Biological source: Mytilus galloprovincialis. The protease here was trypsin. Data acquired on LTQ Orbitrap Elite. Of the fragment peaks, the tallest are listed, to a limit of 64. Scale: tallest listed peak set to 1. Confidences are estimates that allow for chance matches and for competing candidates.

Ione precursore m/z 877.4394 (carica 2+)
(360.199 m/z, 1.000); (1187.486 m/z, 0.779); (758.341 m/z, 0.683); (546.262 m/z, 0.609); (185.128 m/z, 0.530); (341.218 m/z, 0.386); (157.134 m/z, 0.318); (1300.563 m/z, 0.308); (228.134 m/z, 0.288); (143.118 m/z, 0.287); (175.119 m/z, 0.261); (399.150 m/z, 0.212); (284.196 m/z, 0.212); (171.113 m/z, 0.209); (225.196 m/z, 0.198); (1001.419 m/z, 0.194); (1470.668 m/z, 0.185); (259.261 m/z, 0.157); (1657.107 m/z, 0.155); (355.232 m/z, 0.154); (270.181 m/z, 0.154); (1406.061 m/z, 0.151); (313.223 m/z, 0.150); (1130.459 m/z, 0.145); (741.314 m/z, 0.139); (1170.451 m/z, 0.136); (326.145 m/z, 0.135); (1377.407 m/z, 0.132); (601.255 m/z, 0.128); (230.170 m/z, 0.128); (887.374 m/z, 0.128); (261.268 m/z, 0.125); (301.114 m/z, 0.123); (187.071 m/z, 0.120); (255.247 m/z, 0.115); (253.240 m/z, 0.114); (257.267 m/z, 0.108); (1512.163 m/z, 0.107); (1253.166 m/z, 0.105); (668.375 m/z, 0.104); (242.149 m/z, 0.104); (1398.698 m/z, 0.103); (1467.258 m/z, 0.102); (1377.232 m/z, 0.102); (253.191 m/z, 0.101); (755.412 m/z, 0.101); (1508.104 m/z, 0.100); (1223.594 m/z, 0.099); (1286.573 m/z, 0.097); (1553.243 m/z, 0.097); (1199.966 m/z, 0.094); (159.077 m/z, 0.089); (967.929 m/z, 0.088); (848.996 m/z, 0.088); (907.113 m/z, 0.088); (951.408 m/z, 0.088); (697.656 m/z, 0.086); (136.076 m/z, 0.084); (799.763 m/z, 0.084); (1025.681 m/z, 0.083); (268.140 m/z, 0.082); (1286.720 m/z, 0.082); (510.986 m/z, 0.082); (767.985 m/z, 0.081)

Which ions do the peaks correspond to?
y1 +R 175.12, y3 +GQ 360.20, y5 +AD 546.26, y7 +PD 758.34, y8 +E 887.37, y9 +N 1001.42, y10 +E 1130.46, y11 +G 1187.49, y12 +I 1300.56, y14 +GL 1470.67, b2 +LA 185.13, b3 +V 284.20, b4 +G 341.22, y7-17 741.31, y11-17 1170.45, a2 157.13, a4 313.22, AV-28 internal 143.12, GE-28 internal 159.08, AV internal 171.11, GE internal 187.07, AVG internal 228.13, VGL internal 270.18, GEN internal 301.11, PDAD internal 399.15

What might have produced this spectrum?
LAVGLIGENEPDADGQR
How sure: 99%

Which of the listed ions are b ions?
b2, b3 and b4.

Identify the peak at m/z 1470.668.
m/z 1470.668 is due to y14, that is, the last 14 residues (GLIGENEPDADGQR), charge 1+.